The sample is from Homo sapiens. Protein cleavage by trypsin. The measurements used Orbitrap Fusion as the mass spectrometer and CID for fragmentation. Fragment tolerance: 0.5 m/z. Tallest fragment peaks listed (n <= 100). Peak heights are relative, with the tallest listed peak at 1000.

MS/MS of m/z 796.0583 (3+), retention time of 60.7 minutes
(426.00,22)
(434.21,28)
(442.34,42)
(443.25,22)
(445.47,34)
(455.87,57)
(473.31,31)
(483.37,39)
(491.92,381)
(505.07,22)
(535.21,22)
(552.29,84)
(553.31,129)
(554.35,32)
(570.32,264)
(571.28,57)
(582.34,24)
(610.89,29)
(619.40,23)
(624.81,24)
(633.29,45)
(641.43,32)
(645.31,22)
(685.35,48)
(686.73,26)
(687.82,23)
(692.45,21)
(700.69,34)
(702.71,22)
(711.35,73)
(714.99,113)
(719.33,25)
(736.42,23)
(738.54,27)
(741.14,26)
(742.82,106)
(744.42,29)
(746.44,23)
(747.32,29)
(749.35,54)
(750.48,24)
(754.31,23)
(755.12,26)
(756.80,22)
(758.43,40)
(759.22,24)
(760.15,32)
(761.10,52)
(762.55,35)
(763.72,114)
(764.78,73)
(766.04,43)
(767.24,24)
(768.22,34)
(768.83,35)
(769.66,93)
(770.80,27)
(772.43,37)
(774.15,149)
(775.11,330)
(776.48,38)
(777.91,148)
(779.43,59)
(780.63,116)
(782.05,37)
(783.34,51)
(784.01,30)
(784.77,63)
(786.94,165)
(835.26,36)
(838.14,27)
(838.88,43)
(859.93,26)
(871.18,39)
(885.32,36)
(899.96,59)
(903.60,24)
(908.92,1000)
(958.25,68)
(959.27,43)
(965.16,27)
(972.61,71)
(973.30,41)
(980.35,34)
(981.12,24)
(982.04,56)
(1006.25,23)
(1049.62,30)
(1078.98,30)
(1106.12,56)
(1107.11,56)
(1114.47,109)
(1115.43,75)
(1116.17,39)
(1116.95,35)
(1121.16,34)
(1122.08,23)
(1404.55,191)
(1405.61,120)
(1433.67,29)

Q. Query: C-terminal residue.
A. The residue is arginine (R).

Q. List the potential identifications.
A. (tmt)-SQHERDPWYSWDQPGLR - 0.99

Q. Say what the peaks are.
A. y4 442.34; b6^2 491.92; y5-H2O or y9-H2O^2 552.29; y5-NH3 or y13-H2O^3 553.31; y5 570.32; y5 iso1 571.28; b3 582.34; y6 685.35; b4 711.35; b9^2 714.99; b12^2 908.92; y11 1404.55; y11 iso1 1405.61